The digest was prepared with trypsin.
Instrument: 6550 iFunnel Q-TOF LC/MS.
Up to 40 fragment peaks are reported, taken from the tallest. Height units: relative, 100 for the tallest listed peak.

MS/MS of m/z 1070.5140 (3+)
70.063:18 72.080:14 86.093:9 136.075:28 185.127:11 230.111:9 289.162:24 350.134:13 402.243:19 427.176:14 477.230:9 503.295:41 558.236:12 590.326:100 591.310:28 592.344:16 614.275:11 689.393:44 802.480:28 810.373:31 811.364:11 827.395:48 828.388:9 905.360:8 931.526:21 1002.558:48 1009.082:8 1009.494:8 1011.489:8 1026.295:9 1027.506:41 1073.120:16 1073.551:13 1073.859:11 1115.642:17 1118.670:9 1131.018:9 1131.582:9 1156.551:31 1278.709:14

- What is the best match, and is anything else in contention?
  QAGDELNVSIEPEEAYGEYLAELVSTLNR
Estimated confidence: 0.99

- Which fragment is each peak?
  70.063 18 imm. P
72.080 14 imm. V
86.093 9 none
136.075 28 imm. Y
185.127 11 int. LA
230.111 9 none
289.162 24 y2
350.134 13 int. YGE
402.243 19 y3
427.176 14 none
477.230 9 none
503.295 41 y4
558.236 12 none
590.326 100 y5
591.310 28 none
592.344 16 none
614.275 11 b6
689.393 44 y6
802.480 28 y7
810.373 31 b8-NH3
811.364 11 none
827.395 48 b8
828.388 9 none
905.360 8 none
931.526 21 y8
1002.558 48 y9
1009.082 8 none
1009.494 8 b10-H2O
1011.489 8 none
1026.295 9 none
1027.506 41 b10
1073.120 16 none
1073.551 13 none
1073.859 11 none
1115.642 17 y10
1118.670 9 none
1131.018 9 none
1131.582 9 none
1156.551 31 b11
1278.709 14 y11

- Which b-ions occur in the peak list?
  b6, b8, b10 and b11.